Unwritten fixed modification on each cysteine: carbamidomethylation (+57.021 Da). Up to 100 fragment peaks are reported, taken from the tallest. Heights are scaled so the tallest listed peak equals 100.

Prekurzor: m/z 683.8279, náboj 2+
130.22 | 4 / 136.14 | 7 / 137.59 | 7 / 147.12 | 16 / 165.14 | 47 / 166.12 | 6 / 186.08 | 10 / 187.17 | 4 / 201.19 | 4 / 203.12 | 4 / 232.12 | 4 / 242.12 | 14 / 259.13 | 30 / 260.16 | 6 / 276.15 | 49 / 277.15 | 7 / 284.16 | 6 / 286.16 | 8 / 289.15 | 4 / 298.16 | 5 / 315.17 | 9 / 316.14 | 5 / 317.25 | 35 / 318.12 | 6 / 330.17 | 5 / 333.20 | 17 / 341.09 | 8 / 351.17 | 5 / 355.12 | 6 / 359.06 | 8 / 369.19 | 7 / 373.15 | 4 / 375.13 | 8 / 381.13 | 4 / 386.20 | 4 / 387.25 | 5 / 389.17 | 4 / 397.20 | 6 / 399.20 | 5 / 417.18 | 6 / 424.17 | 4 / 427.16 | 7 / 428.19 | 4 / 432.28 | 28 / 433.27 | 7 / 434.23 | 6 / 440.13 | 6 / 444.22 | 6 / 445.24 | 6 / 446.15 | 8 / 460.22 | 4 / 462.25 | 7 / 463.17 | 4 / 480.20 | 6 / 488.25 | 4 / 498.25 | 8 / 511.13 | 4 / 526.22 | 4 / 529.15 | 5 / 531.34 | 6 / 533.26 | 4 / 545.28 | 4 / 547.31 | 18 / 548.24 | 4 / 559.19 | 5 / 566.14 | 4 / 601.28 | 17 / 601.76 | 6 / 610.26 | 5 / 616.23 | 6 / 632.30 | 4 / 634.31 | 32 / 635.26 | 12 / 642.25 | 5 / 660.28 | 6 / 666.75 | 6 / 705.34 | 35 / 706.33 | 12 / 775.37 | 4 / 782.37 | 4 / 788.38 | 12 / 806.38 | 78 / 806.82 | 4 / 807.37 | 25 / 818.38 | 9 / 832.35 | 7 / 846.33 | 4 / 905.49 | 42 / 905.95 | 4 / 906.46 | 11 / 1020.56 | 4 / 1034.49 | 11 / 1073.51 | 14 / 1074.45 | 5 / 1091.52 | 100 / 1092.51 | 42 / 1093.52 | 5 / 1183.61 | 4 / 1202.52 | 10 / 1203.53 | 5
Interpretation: FQGEVTASDDGIK (confidence 99%)
Modified residues: none; Molecular formula: C58H91N15O23; Monoisotopic mass: 1365.6412 Da; Precursor error: +0.0 ppm; Share of listed intensity explained: 60%; Bonds covered: 11 of 12; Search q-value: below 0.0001; Organism: Trichodesmium erythraeum; Precursor neutral mass: 1365.641 Da; Order not fixed by the main ion series: F1-Q2
Fragment annotation:
y1	147.12
y2-H2O	242.12
b2-NH3	259.13
y2	260.16
b2	276.15
b3-H2O	315.17
y3	317.25
b3	333.20
y4	432.28
y4 isotope	433.27
b4-H2O	444.22
b4-NH3	445.24
b4	462.25
a5	533.26
y5	547.31
y5 isotope	548.24
y12-H2O 2+	601.28
y6-H2O	616.23
y6	634.31
y6 isotope	635.26
y7	705.34
y7 isotope	706.33
y8-H2O	788.38
y8	806.38
y9	905.49
y10	1034.49
y11-H2O	1073.51
y11	1091.52
y11 isotope	1092.51
b12-H2O or y12-NH3	1202.52

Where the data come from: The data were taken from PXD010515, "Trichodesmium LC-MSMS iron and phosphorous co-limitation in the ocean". The analysed material came from Trichodesmium erythraeum IMS101. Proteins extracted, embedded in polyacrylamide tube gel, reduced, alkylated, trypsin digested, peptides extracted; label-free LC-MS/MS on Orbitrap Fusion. Conditions of this sample: strain: IMS101. The sample was digested using trypsin. MS/MS acquired on Orbitrap Fusion. Fragment tolerance: 0.5 m/z.